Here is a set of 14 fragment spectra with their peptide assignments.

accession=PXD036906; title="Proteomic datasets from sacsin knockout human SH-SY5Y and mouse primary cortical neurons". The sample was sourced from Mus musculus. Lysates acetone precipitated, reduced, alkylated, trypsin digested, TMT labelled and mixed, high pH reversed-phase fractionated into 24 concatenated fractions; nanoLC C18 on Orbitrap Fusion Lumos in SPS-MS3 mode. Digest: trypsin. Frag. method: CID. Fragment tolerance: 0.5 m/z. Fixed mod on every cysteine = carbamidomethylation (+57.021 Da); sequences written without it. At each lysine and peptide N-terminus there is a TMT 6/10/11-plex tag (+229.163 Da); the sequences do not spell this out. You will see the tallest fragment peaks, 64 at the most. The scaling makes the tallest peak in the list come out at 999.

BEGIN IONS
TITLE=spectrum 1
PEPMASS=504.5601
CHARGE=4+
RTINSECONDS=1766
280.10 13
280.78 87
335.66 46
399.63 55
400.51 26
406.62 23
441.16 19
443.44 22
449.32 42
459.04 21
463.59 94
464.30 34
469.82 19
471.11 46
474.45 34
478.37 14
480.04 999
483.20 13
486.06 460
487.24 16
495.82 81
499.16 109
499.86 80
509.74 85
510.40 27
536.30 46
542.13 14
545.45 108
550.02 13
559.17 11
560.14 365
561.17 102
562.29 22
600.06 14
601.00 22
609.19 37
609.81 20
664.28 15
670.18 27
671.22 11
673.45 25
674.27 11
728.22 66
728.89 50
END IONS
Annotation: y3 (560.14), y3(2+) (280.78), y6(2+) (545.45), y7(2+) (609.19), y8(2+) (673.45), b2 (471.11), b4 (670.18), b6(2+) (463.59), b7(2+) (499.16), y5(2+) or y10-H2O(3+) (509.74), y3 isotope (561.17), b4 isotope (671.22)
Proposed sequence: IQAQQQATKPSK
Posterior probability: 99%
Error: -1.5 ppm; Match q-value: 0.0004; Order not fixed by the main ion series: I1-Q2, A3-Q4, T8-K9, P10-K12

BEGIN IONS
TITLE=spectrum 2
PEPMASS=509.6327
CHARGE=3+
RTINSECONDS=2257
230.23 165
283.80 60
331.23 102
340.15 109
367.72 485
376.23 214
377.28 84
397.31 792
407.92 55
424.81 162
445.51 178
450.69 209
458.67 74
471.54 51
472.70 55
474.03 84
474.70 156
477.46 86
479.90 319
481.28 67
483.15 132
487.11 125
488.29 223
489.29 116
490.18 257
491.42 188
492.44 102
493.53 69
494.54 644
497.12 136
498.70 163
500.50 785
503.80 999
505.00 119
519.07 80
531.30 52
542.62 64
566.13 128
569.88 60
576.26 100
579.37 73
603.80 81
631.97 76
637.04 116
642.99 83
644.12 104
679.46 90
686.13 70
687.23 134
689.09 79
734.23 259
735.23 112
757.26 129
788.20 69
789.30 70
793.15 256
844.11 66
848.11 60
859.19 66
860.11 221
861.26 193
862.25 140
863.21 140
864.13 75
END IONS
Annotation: y1 (376.23), y2 (490.18), y4 (734.23), y4(2+) (367.72), y5(2+) (424.81), y6(2+) (481.28), b3 (566.13), b4 (679.46), b4(2+) (340.15), b5 (793.15), b5(2+) (397.31), b6(2+) (445.51), b7(2+) (519.07), b8(2+) (576.26), b4-H2O(2+) (331.23), precursor-H2O(3+) (503.80), y4 isotope (735.23)
Proposed sequence: QAHLNPFNK
Posterior probability: 98%
Error: -0.5 ppm; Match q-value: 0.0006; Order not fixed by the main ion series: Q1-H3

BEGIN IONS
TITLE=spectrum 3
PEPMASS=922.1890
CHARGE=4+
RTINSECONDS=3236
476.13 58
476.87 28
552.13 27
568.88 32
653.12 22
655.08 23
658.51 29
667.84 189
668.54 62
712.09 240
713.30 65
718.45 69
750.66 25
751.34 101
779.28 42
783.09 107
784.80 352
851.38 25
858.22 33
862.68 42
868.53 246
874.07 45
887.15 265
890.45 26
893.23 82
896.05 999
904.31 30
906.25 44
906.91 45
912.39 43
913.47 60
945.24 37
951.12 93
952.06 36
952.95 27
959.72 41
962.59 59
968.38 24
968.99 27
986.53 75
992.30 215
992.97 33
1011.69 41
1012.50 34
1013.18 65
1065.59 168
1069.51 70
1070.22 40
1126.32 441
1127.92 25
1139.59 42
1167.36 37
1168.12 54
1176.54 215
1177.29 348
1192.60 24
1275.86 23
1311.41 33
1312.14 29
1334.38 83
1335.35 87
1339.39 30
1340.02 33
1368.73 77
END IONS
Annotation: y4 (655.08), y5 (712.09), y6 (783.09), y8 (951.12), y13 (1334.38), y13(2+) (667.84), y17(2+) (896.05), y19(2+) (992.97), b20(2+) (1126.32), b21(2+) (1176.54), y8 isotope (952.06), y13 isotope (1335.35)
Proposed sequence: LQLGTSQEGQGQTGSHGELLTPTAGGPAAGCCCR
Posterior probability: 90%
Error: +0.6 ppm; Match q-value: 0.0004; Order not fixed by the main ion series: L1-S15, H16-G17, E18-L20, P22-G26, P27-A28, C31-R34

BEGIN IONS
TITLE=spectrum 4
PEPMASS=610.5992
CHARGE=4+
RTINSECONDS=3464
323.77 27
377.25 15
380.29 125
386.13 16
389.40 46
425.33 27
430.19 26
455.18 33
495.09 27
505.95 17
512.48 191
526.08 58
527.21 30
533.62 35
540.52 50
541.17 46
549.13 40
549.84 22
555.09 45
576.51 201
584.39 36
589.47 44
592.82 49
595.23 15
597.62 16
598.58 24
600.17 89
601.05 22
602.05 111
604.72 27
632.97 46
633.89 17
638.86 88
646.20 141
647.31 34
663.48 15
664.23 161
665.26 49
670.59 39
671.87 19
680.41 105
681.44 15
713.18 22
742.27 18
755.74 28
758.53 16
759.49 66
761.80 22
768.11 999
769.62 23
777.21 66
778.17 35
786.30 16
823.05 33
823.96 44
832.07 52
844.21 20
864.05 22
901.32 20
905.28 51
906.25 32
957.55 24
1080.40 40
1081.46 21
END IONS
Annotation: y4 (526.08), y9 (1080.40), y11(2+) (768.11), y11(3+) (512.48), b2 (430.19), b4 (664.23), b6 (905.28), b8(2+) (680.41), b13(2+) (957.55), b4-H2O (646.20), b4-H2O isotope (647.31), b4 isotope (665.26), b6 isotope (906.25), y9 isotope (1081.46)
Proposed sequence: VTFSLQPKPDDNLTIHR
Posterior probability: 99%
Error: -0.4 ppm; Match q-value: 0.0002; Order not fixed by the main ion series: V1-T2, F3-S4, L5-Q6, P7-K8, P9-L13, T14-R17

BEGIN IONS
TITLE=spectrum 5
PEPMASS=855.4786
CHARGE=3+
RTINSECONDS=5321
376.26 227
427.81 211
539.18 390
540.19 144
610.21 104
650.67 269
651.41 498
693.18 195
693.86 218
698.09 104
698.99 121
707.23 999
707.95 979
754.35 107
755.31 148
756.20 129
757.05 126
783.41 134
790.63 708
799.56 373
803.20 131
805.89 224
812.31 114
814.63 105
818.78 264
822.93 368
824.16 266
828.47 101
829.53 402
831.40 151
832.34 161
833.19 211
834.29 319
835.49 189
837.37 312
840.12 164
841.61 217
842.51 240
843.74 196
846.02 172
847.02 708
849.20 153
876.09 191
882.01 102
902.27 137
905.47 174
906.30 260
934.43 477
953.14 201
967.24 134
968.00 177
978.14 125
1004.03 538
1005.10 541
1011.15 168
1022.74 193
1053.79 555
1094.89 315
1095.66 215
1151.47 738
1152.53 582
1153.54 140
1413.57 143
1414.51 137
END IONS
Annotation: y7(2+) (427.81), y10 (1151.47), y13(2+) (754.35), b10(2+) (707.23), b12(2+) (799.56), b15(2+) (953.14), b12-H2O(2+) (790.63), b13-H2O(2+) (847.02), y10 isotope (1152.53)
Proposed sequence: RPALLNYENLPSLPPVWEAR
Posterior probability: 98%
Error: +1.0 ppm; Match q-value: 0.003; Order not fixed by the main ion series: R1-Y7, E8-L10, P11-S12, V16-R20

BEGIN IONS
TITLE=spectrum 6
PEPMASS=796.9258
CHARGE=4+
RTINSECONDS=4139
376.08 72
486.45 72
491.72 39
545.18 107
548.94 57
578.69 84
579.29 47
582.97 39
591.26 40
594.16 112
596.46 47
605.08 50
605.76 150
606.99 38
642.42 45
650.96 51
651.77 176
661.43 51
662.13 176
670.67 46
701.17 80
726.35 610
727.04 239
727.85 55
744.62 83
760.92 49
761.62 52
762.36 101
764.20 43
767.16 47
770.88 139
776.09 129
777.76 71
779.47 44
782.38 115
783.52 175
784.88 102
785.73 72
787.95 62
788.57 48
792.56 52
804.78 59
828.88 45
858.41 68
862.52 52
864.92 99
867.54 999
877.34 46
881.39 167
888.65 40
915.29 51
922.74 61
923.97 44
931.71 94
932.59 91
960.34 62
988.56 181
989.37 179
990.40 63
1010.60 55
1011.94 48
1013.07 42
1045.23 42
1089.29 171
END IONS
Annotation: y1 (376.08), y3 (594.16), y13(2+) (867.54), y13(3+) (578.69), y14(2+) (931.71), y15(2+) (988.56), b5 (782.38), b6 (881.39), b9(2+) (605.76), b10(2+) (662.13), b11(2+) or y17(3+) (726.35)
Proposed sequence: LRDPAVQSLLEPGECERNPAEAFK
Posterior probability: 90%
Error: -0.4 ppm; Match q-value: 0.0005; Order not fixed by the main ion series: L1-A5, Q7-L9, P12-E21, A22-F23

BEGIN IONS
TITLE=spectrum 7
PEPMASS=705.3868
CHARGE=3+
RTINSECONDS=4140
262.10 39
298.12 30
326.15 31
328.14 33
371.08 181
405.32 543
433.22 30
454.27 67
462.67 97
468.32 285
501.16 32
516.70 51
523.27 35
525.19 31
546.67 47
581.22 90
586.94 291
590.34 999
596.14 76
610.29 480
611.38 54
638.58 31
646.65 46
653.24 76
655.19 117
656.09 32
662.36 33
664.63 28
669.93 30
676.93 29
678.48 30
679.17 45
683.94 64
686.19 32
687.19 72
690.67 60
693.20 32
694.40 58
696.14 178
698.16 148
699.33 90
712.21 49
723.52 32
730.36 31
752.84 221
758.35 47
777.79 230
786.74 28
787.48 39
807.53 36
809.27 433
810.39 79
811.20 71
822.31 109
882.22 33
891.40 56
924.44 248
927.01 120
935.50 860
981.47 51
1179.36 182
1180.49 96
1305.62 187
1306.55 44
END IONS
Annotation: y2 (262.10), y5 (501.16), y7 (655.19), y7(2+) (328.14), y8 (712.21), y9 (809.27), y9(2+) (405.32), y10 (924.44), y10(2+) (462.67), y13 (1179.36), y13(2+) (590.34), y14(2+) (646.65), y16(2+) (752.84), b4 (610.29), b6 (822.31), b7 (935.50), b7(2+) (468.32), b11 (1305.62), b11(2+) (653.24), b13(2+) (730.36), b17(2+) (891.40), b18(2+) (927.01), y13-H2O(2+) (581.22), b10-H2O(2+) (586.94), b4 isotope (611.38), y7 isotope (656.09), y9 isotope (810.39), y13 isotope (1180.49), b11 isotope (1306.55)
Proposed sequence: APLVPDIPSADPGPGPAASR
Posterior probability: 90%
Error: +0.7 ppm; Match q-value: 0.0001; Order not fixed by the main ion series: A1-V4, P5-D6, P8-A10, P14-G15, P16-A17, S19-R20

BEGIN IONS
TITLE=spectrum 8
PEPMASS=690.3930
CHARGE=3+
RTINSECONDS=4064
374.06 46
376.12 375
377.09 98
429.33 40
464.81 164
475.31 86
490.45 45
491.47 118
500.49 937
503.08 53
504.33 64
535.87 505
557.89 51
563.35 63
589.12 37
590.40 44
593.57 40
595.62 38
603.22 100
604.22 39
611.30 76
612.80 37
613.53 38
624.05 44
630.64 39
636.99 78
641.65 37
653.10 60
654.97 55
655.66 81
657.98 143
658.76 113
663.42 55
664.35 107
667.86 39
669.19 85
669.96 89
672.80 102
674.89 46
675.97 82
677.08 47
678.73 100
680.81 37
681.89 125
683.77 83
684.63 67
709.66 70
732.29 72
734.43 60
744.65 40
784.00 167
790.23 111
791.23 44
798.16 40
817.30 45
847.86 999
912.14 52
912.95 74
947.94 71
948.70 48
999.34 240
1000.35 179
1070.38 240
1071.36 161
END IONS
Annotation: y1 (376.12), y2 (475.31), y3 (603.22), y4 (732.29), y11(2+) (663.42), b7(2+) (464.81), b8 (999.34), b11(2+) (612.80), b12(2+) (669.19), b15(2+) (847.86), b8(2+) or y7(2+) (500.49), y8(2+) or b9(2+) (535.87), b9 or y8 (1070.38), y1 isotope (377.09), y3 isotope (604.22), b8 isotope (1000.35)
Proposed sequence: VDNADLAAAPGLEQVK
Posterior probability: 99%
Error: +0.1 ppm; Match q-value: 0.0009; Order not fixed by the main ion series: V1-D5, L6-A7, A9-G11

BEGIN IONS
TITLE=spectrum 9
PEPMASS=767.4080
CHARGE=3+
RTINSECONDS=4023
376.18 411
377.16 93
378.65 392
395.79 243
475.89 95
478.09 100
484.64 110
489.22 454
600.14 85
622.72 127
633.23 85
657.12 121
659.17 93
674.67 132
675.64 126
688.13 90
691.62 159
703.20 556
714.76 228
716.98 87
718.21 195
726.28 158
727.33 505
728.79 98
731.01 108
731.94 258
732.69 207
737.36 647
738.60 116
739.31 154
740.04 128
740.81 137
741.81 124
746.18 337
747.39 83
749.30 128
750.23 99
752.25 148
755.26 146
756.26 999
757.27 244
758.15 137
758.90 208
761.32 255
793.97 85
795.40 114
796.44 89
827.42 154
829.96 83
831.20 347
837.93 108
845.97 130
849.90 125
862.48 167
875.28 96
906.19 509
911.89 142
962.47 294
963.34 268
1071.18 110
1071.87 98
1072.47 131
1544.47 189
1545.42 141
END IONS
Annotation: y1 (376.18), y2 (489.22), y4 (659.17), y5 (756.26), y5(2+) (378.65), y6 (827.42), y9(2+) (633.23), b9(2+) (600.14), b10(2+) (657.12), b11(2+) (737.36), b12 (1544.47), b14(2+) (849.90), b15(2+) (906.19), y5-NH3 (739.31), precursor-H2O(3+) (761.32), y1 isotope (377.16), y5 isotope (757.27), b12 isotope (1545.42)
Proposed sequence: SSYGGLNQYNCAPGLLK
Posterior probability: 90%
Error: -0.6 ppm; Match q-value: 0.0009; Order not fixed by the main ion series: S1-Q8

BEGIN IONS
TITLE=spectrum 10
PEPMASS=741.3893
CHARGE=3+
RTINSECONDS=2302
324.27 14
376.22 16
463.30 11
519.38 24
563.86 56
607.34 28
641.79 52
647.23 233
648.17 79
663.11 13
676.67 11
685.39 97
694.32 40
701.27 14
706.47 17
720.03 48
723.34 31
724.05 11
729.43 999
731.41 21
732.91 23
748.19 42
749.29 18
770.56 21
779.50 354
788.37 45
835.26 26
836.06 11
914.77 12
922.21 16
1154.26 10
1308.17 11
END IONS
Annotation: y4 (647.23), y5 (748.19), y6 (835.26), b10(2+) (563.86), b11(2+) (607.34), b13(2+) (694.32), b15(2+) (788.37), b9-H2O(2+) (519.38), b12-H2O(2+) (641.79), b13-H2O(2+) (685.39), b15-H2O(2+) (779.50), y4 isotope (648.17), y5 isotope (749.29)
Proposed sequence: DAPTSPASVASSSSTPSSK
Posterior probability: 90%
Error: -0.9 ppm; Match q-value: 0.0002; Order not fixed by the main ion series: D1-A10, P16-K19

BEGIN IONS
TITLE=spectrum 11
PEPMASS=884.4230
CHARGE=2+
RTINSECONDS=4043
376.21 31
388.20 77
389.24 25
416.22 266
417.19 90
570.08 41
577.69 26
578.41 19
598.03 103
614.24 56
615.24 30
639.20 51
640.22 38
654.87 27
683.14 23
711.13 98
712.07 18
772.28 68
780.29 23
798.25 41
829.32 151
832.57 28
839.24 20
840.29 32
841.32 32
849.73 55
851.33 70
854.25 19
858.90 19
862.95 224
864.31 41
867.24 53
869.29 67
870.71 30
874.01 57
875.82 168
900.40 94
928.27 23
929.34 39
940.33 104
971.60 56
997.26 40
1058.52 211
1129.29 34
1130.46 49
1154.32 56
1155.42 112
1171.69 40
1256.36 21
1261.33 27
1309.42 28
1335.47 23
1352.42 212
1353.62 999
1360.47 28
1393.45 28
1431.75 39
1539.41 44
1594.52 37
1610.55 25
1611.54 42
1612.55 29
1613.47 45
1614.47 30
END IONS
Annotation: y5 (639.20), y7 (928.27), y9 (1154.32), y9(2+) (577.69), y11 (1352.42), b1 (416.22), b3 (614.24), b4 (711.13), b5 (840.29), b7 (1129.29), y11-NH3 (1335.47), a1 (388.20), b1 isotope (417.19), b3 isotope (615.24), b4 isotope (712.07)
Proposed sequence: WPTPECEMVAYR
Posterior probability: 90%
Error: -0.5 ppm; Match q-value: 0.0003; Order not fixed by the main ion series: P2-T3, C6-E7, M8-R12

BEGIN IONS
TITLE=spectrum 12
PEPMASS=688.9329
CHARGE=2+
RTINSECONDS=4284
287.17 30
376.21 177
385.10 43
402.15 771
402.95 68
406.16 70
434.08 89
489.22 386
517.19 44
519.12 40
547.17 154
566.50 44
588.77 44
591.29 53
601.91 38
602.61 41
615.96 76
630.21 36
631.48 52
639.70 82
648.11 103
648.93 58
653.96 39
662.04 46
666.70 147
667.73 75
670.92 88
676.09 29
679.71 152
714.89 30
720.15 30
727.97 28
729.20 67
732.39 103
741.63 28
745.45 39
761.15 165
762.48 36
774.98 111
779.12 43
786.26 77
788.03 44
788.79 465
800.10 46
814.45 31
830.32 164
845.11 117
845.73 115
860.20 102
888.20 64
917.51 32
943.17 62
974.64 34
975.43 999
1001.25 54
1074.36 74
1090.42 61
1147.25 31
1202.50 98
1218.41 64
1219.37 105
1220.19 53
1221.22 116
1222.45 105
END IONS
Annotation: y1 (376.21), y2 (489.22), y5 (786.26), y6 (917.51), b3 (591.29), b4 (662.04), b6 (888.20), precursor-H2O(2+) (679.71)
Proposed sequence: ETMALILK
Posterior probability: 90%
Error: -0.2 ppm; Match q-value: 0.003; Order not fixed by the main ion series: E1-T2

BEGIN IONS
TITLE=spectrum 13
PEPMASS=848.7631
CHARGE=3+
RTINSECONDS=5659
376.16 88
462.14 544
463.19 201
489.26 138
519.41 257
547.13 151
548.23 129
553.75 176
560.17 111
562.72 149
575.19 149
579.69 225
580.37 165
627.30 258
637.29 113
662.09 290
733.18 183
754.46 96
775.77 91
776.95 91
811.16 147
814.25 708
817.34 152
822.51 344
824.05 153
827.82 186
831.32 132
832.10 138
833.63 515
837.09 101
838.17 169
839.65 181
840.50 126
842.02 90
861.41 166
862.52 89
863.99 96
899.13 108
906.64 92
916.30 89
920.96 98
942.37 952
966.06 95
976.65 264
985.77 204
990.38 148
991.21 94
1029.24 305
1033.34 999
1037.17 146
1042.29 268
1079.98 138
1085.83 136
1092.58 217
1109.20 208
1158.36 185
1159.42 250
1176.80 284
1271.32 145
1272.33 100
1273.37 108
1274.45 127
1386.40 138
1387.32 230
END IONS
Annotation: y3 (462.14), y4 (575.19), y5 (662.09), y6 (733.18), y7 (861.41), y10 (1158.36), y10(2+) (579.69), y11 (1273.37), y11(2+) (637.29), y13(2+) (754.46), b5 (838.17), b7 (1037.17), b9 (1271.32), b10 (1386.40), b14(2+) (906.64), b15(2+) (942.37), b18(2+) (1092.58), b13-H2O(2+) (833.63), y3 isotope (463.19), y7 isotope (862.52), b9 isotope (1272.33)
Proposed sequence: VTFTCQASFDPSLQASITWR
Posterior probability: 99%
Error: -0.3 ppm; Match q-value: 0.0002; Order not fixed by the main ion series: V1-C5, Q6-A7, S8-F9, P11-L13, W19-R20

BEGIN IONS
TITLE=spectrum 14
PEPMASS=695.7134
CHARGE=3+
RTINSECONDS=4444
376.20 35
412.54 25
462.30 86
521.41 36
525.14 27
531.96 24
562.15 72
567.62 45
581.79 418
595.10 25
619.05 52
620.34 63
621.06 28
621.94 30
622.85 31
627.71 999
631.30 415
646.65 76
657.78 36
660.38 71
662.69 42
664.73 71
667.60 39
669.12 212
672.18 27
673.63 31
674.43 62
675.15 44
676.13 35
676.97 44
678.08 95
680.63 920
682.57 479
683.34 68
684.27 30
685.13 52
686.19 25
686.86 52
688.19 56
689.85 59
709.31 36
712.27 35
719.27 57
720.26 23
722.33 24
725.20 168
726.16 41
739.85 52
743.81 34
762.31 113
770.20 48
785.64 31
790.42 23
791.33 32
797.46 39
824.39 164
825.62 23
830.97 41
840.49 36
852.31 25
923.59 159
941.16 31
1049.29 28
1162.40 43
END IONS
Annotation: y3 (562.15), y4 (725.20), y5 (824.39), y6 (923.59), y6(2+) (462.30), b7 (1049.29), b8 (1162.40), b8(2+) (581.79), b9(2+) (631.30), b10(2+) (680.63), b11(2+) (762.31), y4 isotope (726.16)
Proposed sequence: VFETDNNIVVYKGE
Posterior probability: 90%
Error: -0.6 ppm; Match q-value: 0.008; Order not fixed by the main ion series: V1-N7, K12-E14